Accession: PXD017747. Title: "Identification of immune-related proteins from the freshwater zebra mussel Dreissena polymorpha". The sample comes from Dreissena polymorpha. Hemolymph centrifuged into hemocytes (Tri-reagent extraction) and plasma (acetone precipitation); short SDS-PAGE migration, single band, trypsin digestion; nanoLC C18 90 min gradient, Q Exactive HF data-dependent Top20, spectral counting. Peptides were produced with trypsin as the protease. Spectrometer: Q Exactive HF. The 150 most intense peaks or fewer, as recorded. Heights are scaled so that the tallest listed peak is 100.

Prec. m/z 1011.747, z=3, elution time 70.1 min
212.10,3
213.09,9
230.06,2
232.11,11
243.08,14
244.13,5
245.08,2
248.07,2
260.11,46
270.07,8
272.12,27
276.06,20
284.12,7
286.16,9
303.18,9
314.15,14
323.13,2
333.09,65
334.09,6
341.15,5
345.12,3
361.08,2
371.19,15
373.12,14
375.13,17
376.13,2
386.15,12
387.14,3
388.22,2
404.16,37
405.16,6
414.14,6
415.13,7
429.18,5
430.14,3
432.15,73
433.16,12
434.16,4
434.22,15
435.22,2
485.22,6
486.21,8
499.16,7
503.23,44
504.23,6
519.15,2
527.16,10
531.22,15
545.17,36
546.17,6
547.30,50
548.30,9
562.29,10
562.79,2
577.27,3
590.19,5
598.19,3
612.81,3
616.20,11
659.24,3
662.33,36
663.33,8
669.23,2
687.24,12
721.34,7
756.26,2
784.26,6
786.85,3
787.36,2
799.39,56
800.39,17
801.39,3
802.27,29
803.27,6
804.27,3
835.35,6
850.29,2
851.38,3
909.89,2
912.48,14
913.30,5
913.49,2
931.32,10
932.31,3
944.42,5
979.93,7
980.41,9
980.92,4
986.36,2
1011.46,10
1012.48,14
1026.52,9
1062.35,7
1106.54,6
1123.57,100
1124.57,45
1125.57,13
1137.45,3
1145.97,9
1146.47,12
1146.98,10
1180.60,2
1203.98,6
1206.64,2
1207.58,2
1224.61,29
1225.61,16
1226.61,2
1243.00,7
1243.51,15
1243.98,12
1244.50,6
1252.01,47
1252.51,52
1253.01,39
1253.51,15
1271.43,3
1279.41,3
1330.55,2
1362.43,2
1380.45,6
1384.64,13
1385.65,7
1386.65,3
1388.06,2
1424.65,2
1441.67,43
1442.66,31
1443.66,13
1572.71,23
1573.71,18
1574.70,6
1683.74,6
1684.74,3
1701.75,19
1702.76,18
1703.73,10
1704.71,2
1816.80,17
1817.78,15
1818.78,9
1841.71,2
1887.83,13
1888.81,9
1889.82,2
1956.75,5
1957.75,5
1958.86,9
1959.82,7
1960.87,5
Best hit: VC(+57.02)DGVPDC(+57.02)GDAADEMGC(+57.02)TPNIHDLMQR
ID confidence: confident, 99%
Not ruled out: nothing close
Monoisotopic mass: 3032.2191 Da | Explained intensity: 78% | Precursor neutral mass: 3032.219 Da | Residues the ladder does not order: V1-C2, P6-D7, C8-D10, Q26-R27
Fragment ions: int. PN (212.10); int. PD (213.09); a2 (232.11); int. DE (245.08); int. C(+57.02)D-28 (248.07); b2 (260.11); int. DGV (272.12); int. C(+57.02)D (276.06); y2 (303.18); int. C(+57.02)DG (333.09); int. C(+57.02)DG+i (334.09); int. PDC(+57.02) (373.12); b3 (375.13); a4 (404.16); a4+i (405.16); b4-18 (414.14); int. PDC(+57.02)G (430.14); b4 (432.15); b4+i (433.16); b4+2i (434.16); y3 (434.22); y3+i (435.22); a5 (503.23); a5+i (504.23); b5 (531.22); int. PDC(+57.02)GD (545.17); int. PDC(+57.02)GD+i (546.17); y4 (547.30); y4+i (548.30); y9(2+) (562.29); y9(2+)+i (562.79); int. PNIHD (577.27); y10(2+) (612.81); int. PDC(+57.02)GDA (616.20); y5 (662.33); y5+i (663.33); y12(2+) (721.34); y13(2+) (786.85); y13(2+)+i (787.36); y6 (799.39); y6+i (800.39); y14(2+) (851.38); y7 (912.48); y7+i (913.49); y16(2+) (944.42); y17(2+) (979.93); y8 (1026.52); y9-17 (1106.54); y9 (1123.57); y9+i (1124.57); y9+2i (1125.57); y20-17(2+) (1137.45); y20(2+) (1145.97); y20(2+)+i (1146.47); y20(2+)+2i (1146.98); y10-17 (1207.58); y10 (1224.61); y10+i (1225.61); y10+2i (1226.61); y22-18(2+) (1243.00); y22-17(2+) (1243.51); b23(2+) (1243.98); y22(2+) (1252.01); y22(2+)+i (1252.51); y22(2+)+2i (1253.01); y22(2+)+3i (1253.51); y11 (1384.64); y11+i (1385.65); y11+2i (1386.65); y12-17 (1424.65); y12 (1441.67); y12+i (1442.66); y12+2i (1443.66); y13 (1572.71); y13+i (1573.71); y13+2i (1574.70); y14-18 (1683.74); y14-18+i (1684.74); y14 (1701.75); y14+i (1702.76); y15 (1816.80); y16 (1887.83); y17 (1958.86)